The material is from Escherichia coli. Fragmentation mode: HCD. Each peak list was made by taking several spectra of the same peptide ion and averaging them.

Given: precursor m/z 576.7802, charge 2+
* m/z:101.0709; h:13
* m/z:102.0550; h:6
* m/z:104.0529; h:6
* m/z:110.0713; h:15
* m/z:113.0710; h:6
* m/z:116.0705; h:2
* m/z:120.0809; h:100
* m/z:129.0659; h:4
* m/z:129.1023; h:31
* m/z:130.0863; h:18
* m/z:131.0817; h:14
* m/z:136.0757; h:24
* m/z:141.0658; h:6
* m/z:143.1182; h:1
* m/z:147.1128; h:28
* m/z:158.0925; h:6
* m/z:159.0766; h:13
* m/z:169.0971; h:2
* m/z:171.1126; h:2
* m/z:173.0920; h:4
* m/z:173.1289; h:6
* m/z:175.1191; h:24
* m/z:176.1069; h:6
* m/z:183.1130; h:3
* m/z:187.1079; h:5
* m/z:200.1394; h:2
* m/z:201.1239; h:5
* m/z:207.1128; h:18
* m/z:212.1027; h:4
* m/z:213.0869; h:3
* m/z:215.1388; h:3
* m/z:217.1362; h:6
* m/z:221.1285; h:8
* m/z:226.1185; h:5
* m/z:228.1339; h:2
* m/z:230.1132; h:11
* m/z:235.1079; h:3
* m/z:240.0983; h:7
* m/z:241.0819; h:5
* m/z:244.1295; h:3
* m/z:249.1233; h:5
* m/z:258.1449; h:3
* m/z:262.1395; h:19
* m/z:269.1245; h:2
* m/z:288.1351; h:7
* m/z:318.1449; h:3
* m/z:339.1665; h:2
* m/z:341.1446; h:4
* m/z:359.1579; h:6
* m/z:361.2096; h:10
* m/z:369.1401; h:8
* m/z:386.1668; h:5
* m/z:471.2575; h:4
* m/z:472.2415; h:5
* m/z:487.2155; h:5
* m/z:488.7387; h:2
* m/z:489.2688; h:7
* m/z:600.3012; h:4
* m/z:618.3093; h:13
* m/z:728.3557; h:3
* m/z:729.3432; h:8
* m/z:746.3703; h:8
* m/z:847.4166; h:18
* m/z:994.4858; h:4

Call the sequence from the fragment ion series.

Converting the precursor at m/z 576.7802 (2+) to neutral mass gives 1151.546 Da.

y ladder (C-terminus first), start = water + proton (19.018):
y1 147.1128: +128.0950 = K
y2 262.1395: +115.0267 = D
y3 361.2096: +99.0701 = V
y4 489.2688: +128.0592 = Q
y5 618.3093: +129.0405 = E
y6 746.3703: +128.0610 = Q
y7 847.4166: +101.0463 = T
y8 994.4858: +147.0692 = F
MH+ exceeds the last y ion by 158.07, corresponding to a gap (could be A + S, or G + T, in either order)

These steps get as far as <gap 158.07>FTQEQVDK, leaving the gaps open.

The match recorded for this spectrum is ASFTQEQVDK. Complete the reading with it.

- AS: calculated 158.069, observed 158.07
Whole peptide: calculated 1151.546 Da, measured 1151.546.

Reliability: 99%
What each peak is: {"immonium Q": 101.0709, "immonium E": 102.0550, "immonium F": 120.0809, "y1-H2O": 129.1023, "y1-NH3": 130.0863, "a2": 131.0817, "b2-H2O": 141.0658, "y1": 147.1128, "b2": 159.0766, "int QV-CO": 200.1394, "int SF-CO": 207.1128, "int TQ-H2O": 212.1027, "int FT-CO": 221.1285, "int QV": 228.1339, "int TQ": 230.1132, "int SF": 235.1079, "y2-H2O": 244.1295, "int FT": 249.1233, "y2": 262.1395, "b3-H2O": 288.1351, "int TQE-H2O": 341.1446, "int TQE": 359.1579, "y3": 361.2096, "int QEQ": 386.1668, "y4-H2O": 471.2575, "y4-NH3": 472.2415, "int TQEQ": 487.2155, "y8-H2O(2+)": 488.7387, "y4": 489.2688, "y5-H2O": 600.3012, "y5": 618.3093, "y6-H2O": 728.3557, "y6-NH3": 729.3432, "y6": 746.3703, "y7": 847.4166, "y8": 994.4858}